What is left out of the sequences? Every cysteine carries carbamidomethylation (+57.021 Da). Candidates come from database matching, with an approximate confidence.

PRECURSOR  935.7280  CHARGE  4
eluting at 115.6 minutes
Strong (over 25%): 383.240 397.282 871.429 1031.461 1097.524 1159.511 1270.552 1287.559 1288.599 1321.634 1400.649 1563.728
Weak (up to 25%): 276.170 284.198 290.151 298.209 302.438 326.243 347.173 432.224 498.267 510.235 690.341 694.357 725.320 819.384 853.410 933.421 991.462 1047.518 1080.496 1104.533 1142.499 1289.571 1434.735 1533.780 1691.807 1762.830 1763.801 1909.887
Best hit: not identified
Measured neutral mass: 3738.883 Da

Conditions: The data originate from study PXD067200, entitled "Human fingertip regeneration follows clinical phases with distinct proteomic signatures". The biological source of the sample is Homo sapiens. Conditions of this sample: material: wound fluid; clinical group: fingertip amputation wound; treatment: silicone finger cap. The digestion used trypsin. Which instrument? Q Exactive HF.